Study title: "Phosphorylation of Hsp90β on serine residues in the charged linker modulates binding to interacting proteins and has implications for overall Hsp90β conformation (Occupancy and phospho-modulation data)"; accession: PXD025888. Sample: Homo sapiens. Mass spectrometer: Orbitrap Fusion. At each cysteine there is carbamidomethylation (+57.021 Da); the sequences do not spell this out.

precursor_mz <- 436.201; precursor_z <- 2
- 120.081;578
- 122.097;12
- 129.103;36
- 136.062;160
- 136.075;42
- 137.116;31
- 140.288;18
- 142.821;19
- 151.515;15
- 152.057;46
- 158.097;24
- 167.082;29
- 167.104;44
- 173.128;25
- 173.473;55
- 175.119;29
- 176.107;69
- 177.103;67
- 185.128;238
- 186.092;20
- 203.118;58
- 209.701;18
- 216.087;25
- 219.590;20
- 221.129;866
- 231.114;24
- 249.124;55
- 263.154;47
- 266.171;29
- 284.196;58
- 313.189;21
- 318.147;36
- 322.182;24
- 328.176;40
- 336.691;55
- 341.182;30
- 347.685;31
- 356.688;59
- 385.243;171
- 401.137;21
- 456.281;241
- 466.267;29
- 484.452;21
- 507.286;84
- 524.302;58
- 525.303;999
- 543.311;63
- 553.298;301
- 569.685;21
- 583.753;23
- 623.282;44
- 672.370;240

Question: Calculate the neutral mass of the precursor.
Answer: 870.387 Da [(m/z − 1.00728) × 2].

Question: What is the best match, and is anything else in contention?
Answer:
1. TFS[Phospho]ATVR[Label:13C(6)15N(4)] (prob. 0.99)

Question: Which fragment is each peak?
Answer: 185.128 y(1), 284.196 y(2), 385.243 y(3), 456.281 y(4), 623.282 y(5), 249.124 b(2), 525.303 y(5)-98, 263.154 y(5)-98^2, 672.370 y(6)-98, 336.691 y(6)-98^2, 231.114 b(2)-18, 318.147 b(3)-98, 221.129 a(2), 120.081 imm(F)

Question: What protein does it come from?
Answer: Calcium-regulated heat-stable protein 1 (CARHSP1, Q9Y2V2), residues 50 to 56.